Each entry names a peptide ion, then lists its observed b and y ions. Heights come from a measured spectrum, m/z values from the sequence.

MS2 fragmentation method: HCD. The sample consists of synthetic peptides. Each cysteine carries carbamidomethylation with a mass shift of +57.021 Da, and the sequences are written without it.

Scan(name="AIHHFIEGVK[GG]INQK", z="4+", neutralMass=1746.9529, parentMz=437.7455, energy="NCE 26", mass_to_charge=np.array([147.113, 185.128, 275.171, 322.187, 360.203, 372.722, 389.214, 416.228, 424.724, 453.235, 453.923, 459.246, 502.298, 502.769, 521.951, 571.830, 606.315, 719.399, 744.436, 848.441, 905.463, 1004.531]), ab=np.array([51, 23, 15, 15, 31, 27, 81, 19, 23, 54, 7, 32, 66, 28, 25, 12, 32, 19, 100, 12, 30, 8]), assignment=["y_1", "b_2", "y_2", "b_3", "b_6++", "y_5++", "y_3", "b_10+++", "b_7++", "b_8++", "b_11+++", "b_4", "y_4", "b_9++", "y_12+++", "y_9++", "b_5", "b_6", "y_5", "b_7", "b_8", "b_9"])

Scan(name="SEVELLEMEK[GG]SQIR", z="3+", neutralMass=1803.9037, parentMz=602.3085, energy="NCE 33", mass_to_charge=np.array([175.119, 217.082, 288.203, 316.150, 373.219, 416.262, 437.741, 445.193, 503.294, 558.277, 567.782, 624.324, 671.361, 680.866, 745.432, 794.922, 800.404, 859.443, 874.474, 1005.515, 1134.557, 1247.641, 1360.725]), ab=np.array([19, 100, 12, 11, 4, 12, 3, 8, 54, 5, 9, 18, 2, 13, 43, 5, 1, 1, 49, 64, 62, 25, 7]), assignment=["y_1", "b_2", "y_2", "b_3", "y_5++", "y_3", "y_6++", "b_4", "y_4", "b_5", "y_8++", "y_9++", "b_6", "y_10++", "y_5", "y_12++", "b_7", "y_13++", "y_6", "y_7", "y_8", "y_9", "y_10"])

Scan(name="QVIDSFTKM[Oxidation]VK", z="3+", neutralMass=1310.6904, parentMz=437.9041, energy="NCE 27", mass_to_charge=np.array([147.113, 228.134, 246.181, 261.159, 311.683, 385.217, 393.217, 428.733, 486.247, 521.312, 542.789, 583.300, 592.323, 622.359, 769.428, 856.460, 971.487]), ab=np.array([12, 4, 2, 1, 6, 11, 8, 60, 100, 11, 76, 3, 6, 23, 6, 7, 6]), assignment=["y_1", "b_2", "y_2", "y_4++", "y_5++", "y_6++", "y_3", "y_7++", "y_8++", "y_4", "y_9++", "b_10++", "y_10++", "y_5", "y_6", "y_7", "y_8"])

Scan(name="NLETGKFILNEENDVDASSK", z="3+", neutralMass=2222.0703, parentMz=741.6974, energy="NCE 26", mass_to_charge=np.array([147.113, 228.134, 234.145, 321.177, 357.177, 392.214, 418.193, 452.250, 458.225, 482.715, 507.241, 547.236, 565.814, 604.257, 606.309, 630.335, 643.341, 660.799, 694.856, 721.336, 790.409, 809.391, 835.379, 854.923, 883.434, 903.493, 916.439, 933.958, 964.422, 998.479, 1016.578, 1055.021, 1093.464, 1130.620, 1207.507, 1259.663, 1320.591, 1433.675]), ab=np.array([6, 82, 12, 15, 34, 17, 2, 2, 9, 1, 28, 2, 2, 7, 19, 8, 1, 5, 1, 19, 15, 1, 47, 2, 18, 29, 4, 53, 38, 100, 15, 4, 19, 3, 24, 1, 11, 2]), assignment=["y_1", "b_2", "y_2", "y_3", "b_3", "y_4", "y_8++", "b_8++", "b_4", "y_9++", "y_5", "y_10++", "b_10++", "y_11++", "y_6", "b_11++", "b_6", "y_12++", "b_12++", "y_7", "b_7", "b_14++", "y_8", "y_15++", "y_16++", "b_8", "b_16++", "y_17++", "y_9", "y_18++", "b_9", "y_19++", "y_10", "b_10", "y_11", "b_11", "y_12", "y_13"])

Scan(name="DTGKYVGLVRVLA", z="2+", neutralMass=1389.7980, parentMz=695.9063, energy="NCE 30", mass_to_charge=np.array([203.139, 217.082, 402.198, 458.309, 545.306, 557.377, 559.358, 565.262, 587.869, 594.840, 638.393, 651.382, 664.330, 727.482, 826.551, 989.614, 1174.731]), ab=np.array([7, 13, 16, 13, 16, 13, 12, 42, 10, 10, 21, 13, 26, 100, 89, 91, 9]), assignment=["y_2", "b_2", "b_4", "y_4", "b_10++", "y_5", "y_10++", "b_5", "y_11++", "b_11++", "y_12++", "b_12++", "b_6", "y_7", "y_8", "y_9", "y_11"])

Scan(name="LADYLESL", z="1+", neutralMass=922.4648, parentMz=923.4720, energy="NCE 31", mass_to_charge=np.array([132.102, 185.128, 219.134, 300.155, 348.177, 461.261, 463.219, 576.303, 705.345, 792.377]), ab=np.array([6, 16, 13, 100, 4, 5, 52, 16, 7, 4]), assignment=["y_1", "b_2", "y_2", "b_3", "y_3", "y_4", "b_4", "b_5", "b_6", "b_7"])

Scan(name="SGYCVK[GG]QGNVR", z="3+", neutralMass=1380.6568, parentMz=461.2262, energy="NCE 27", mass_to_charge=np.array([145.061, 175.119, 274.187, 287.159, 308.124, 388.230, 405.184, 408.228, 445.252, 457.762, 468.155, 537.777, 567.223, 573.310, 619.309, 647.820, 809.361, 815.448, 914.517, 1074.547]), ab=np.array([18, 9, 7, 3, 13, 11, 4, 40, 100, 17, 18, 41, 14, 100, 27, 11, 5, 22, 9, 2]), assignment=["b_2", "y_1", "y_2", "y_5++", "b_3", "y_3", "b_6++", "y_6++", "y_4", "y_7++", "b_4", "y_8++", "b_5", "y_5", "y_9++", "y_10++", "b_6", "y_6", "y_7", "y_8"])